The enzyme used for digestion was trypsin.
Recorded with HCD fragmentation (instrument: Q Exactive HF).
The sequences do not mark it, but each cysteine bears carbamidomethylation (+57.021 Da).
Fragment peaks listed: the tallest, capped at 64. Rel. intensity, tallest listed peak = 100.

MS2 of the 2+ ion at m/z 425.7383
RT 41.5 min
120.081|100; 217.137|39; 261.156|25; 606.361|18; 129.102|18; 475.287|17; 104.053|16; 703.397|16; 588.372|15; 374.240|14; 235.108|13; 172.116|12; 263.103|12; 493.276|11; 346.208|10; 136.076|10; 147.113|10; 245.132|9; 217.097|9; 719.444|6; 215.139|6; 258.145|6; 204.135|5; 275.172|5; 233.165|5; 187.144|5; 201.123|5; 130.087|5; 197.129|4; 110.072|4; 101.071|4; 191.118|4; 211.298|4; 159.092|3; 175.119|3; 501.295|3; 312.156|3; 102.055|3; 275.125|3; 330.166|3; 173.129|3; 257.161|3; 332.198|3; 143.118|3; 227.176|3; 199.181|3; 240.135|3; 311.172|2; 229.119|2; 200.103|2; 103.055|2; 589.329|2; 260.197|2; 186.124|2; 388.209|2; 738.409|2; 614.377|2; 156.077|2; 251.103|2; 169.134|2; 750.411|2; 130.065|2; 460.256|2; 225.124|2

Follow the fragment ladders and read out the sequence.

For precursor m/z 425.7383 and charge 2+: neutral mass 849.462 Da.

Beginning at water plus a proton (19.018), read the y ions from the C-terminus:
y1 147.113: +128.095 = K
y2 204.135: +57.022 = G
y3 261.156: +57.021 = G
y4 374.240: +113.084 = L/I
y5 475.287: +101.047 = T
y6 588.372: +113.085 = L/I
y7 703.397: +115.025 = D
Remainder from the last y ion to MH+: 147.07 = F

The spectrum is assigned to FDITIGGK, calculated mass 849.460 Da. Caveat: nothing in these steps tells L from I.

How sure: near certain, 99%
Fragment annotation:
- 120.081: F immonium
- 129.102: y1-H2O
- 130.087: y1-NH3
- 147.113: y1
- 186.124: y2-H2O
- 187.144: internal-IT-CO
- 197.129: internal-IT-H2O
- 201.123: internal-DI-CO
- 204.135: y2
- 215.139: internal-IT
- 229.119: internal-DI
- 235.108: a2
- 261.156: y3
- 263.103: b2
- 312.156: internal-DIT-H2O
- 330.166: internal-DIT
- 374.240: y4
- 475.287: y5
- 588.372: y6
- 703.397: y7